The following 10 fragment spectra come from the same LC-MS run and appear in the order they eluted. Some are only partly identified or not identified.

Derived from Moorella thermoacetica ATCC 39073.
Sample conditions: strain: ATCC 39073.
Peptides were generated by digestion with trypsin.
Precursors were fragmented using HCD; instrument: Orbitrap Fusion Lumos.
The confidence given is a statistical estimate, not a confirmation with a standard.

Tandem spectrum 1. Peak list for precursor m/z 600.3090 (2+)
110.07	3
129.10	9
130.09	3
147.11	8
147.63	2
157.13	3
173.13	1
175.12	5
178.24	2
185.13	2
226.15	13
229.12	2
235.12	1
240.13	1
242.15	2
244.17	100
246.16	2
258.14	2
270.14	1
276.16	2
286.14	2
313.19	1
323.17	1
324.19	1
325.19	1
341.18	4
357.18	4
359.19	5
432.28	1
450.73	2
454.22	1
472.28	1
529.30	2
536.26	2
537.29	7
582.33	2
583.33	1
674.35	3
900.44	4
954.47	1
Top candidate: ALNPEHPHQR isolated at M+1 (confidence 80%)
Identified fragments: y1 175.12; y4 537.29; y5 674.35; y7 900.44; y7++ 450.73; b2 185.13; a2 157.13; Imm-H 110.07

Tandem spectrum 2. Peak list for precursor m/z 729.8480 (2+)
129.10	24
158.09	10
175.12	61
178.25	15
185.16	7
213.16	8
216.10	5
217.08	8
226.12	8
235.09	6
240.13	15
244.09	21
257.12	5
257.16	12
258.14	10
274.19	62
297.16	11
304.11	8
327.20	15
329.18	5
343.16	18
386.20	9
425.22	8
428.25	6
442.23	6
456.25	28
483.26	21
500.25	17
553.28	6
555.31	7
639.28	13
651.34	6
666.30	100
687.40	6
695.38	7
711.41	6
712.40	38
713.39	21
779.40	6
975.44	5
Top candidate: KEPGAPAQQQTSDT isolated at M+1 (confidence 90%)
Elemental formula: C59H96N18O25; Explained intensity: 15%; Protein's organism: Moorella thermoacetica
Identified fragments: y2 235.09; y9 975.44; b2 258.14; b5 483.26; b7 651.34; b8 779.40; y2-H2O 217.08; y3-H2O 304.11; b2-H2O 240.13; a3 327.20

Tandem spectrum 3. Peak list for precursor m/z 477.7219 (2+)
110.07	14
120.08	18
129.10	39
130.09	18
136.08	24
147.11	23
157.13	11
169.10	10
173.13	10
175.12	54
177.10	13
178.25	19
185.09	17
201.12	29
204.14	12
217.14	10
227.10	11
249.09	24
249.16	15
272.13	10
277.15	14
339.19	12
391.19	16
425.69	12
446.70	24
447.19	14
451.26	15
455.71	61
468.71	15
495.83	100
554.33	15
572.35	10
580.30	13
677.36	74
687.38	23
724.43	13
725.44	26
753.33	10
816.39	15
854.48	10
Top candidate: M[Oxidation]EPEIYR isolated at M+1 (confidence 90%)
Elemental formula: C41H64N10O14S; Explained intensity: 27%
Identified fragments: y1 175.12; y3 451.26; y4 580.30; y5 677.36; y5++ 339.19; a2 249.09; parent-NH3++ 468.71; Imm-Y 136.08

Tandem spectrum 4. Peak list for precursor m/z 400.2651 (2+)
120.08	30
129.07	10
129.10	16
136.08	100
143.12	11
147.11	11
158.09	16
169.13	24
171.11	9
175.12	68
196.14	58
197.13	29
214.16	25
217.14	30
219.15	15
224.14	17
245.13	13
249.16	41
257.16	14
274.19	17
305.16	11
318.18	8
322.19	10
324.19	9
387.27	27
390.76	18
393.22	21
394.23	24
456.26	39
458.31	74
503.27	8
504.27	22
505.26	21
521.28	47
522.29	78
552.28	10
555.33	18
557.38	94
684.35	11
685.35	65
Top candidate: QIVAIVR isolated at M+1 (confidence 99%)
Elemental formula: C36H67N11O9; Explained intensity: 32%
Identified fragments: y1 175.12; y2 274.19; y3 387.27; y4 458.31; y5 557.38; y1-NH3 158.09; y2-NH3 257.16; b2-H2O 224.14; b3-NH3 324.19; a2 214.16; parent-H2O++ 390.76

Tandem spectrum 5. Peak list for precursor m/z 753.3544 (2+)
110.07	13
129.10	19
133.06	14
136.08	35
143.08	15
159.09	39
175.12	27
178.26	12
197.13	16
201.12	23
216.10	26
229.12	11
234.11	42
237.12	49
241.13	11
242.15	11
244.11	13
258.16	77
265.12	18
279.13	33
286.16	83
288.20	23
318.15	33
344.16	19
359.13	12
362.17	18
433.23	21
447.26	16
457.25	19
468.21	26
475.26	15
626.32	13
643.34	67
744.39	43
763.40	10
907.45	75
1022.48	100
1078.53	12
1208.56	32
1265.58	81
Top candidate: TYYSVEGEIESTK (confidence 55%)
Identified fragments: y7 763.40; y10 1078.53; b2 265.12; y1-H2O 129.10; a2 237.12; Imm-Y 136.08

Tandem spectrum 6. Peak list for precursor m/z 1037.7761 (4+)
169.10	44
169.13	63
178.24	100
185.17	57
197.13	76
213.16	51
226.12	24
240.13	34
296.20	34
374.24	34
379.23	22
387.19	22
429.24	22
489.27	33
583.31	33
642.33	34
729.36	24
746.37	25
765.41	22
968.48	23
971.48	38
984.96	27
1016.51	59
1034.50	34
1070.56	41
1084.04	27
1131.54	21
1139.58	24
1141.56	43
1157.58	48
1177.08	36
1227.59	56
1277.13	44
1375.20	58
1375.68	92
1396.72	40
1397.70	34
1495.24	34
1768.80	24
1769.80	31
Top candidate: LVTDPYGPQVSPAAPVVTADVVTVSHEHFDHNYLDNIK isolated at M+3 (confidence 99%)
Elemental formula: C187H282N48O59; Explained intensity: 79%; Protein's organism: Neomoorella thermoacetica
Identified fragments: y3 374.24; y4 489.27; y6 765.41; y8 1016.51; y9 1131.54; y14 1768.80; y16++ 984.96; y17++ 1034.50; y18++ 1084.04; y19++ 1141.56; y20++ 1177.08; y21++ 1227.59; y22++ 1277.13; y24++ 1375.20; b2 213.16; b4 429.24; b7 746.37; b9 971.48; b10 1070.56; b11 1157.58; b14 1396.72; b3-H2O 296.20; b11-H2O 1139.58; a2 185.17; internal PA 169.10; internal PV-CO 169.13; internal PV 197.13; internal PQ 226.12; internal PAA 240.13; internal VTAD 387.19; internal PVVTAD 583.31; internal PYGPQV 642.33; y14 iso1 1769.80

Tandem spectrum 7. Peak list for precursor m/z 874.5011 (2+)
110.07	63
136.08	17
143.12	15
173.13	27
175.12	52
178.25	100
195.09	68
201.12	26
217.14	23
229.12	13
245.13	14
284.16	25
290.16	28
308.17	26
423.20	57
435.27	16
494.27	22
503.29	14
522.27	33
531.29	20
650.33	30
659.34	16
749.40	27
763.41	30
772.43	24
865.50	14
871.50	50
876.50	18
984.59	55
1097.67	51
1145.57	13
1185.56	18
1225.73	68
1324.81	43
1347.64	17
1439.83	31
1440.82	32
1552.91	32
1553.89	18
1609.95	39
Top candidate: HGLDVQLIVIQGLGER isolated at M+1 (confidence 99%)
Elemental formula: C77H131N23O23; Explained intensity: 71%
Identified fragments: y1 175.12; y5 531.29; y6 659.34; y7 772.43; y8 871.50; y9 984.59; y10 1097.67; y11 1225.73; y12 1324.81; y13 1439.83; y14 1552.91; y15 1609.95; b2 195.09; b3 308.17; b4 423.20; b5 522.27; b6 650.33; b7 763.41; b8 876.50; b3-H2O 290.16; a5 494.27; parent-NH3++ 865.50; internal LD-CO 201.12; internal LD 229.12; Imm-H 110.07

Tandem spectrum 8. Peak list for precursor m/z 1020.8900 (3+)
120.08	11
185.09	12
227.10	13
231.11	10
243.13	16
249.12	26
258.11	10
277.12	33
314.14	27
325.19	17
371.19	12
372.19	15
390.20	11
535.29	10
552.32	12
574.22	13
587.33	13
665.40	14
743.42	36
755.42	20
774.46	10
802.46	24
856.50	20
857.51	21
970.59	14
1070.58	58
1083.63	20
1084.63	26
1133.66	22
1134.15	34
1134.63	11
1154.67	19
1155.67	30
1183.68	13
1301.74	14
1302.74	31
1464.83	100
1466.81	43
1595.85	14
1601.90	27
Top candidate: EFLEQFPGAVINIHPALLPAFPGLNAQR isolated at M+1 (confidence 90%)
Elemental formula: C144H219N37O37; Explained intensity: 44%
Identified fragments: y7 755.42; y10 1070.58; y11 1183.68; y14 1464.83; y15 1601.90; y22++ 1133.66; b2 277.12; b3 390.20; b14 1595.85; b3-H2O 372.19; a2 249.12; internal PGAV 325.19; internal LEQ 371.19; internal PGAVIN 552.32; Imm-F 120.08

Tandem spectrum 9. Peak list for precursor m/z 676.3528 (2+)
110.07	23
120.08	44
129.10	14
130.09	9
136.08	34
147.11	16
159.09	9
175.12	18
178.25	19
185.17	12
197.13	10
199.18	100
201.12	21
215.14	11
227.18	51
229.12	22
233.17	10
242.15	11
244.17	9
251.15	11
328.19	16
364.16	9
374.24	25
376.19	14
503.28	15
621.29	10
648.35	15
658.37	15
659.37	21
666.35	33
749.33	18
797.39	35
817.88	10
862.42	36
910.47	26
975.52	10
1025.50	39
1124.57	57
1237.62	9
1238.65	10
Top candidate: LDFILQEMWR isolated at M+1 (confidence 99%)
Elemental formula: C63H95N15O16S; Explained intensity: 24%
Identified fragments: y1 175.12; y4 621.29; y5 749.33; y6 862.42; y7 975.52; y9 1237.62; b2 229.12; b3 376.19; a2 201.12; Imm-F 120.08; Imm-W 159.09

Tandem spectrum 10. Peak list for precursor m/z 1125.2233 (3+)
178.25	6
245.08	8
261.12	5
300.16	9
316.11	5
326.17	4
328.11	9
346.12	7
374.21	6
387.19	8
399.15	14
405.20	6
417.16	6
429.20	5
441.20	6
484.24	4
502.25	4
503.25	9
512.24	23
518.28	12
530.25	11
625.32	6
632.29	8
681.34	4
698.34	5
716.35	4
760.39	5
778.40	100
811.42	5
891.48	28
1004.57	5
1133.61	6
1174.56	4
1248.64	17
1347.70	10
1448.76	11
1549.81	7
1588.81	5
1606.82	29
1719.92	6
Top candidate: no reliable match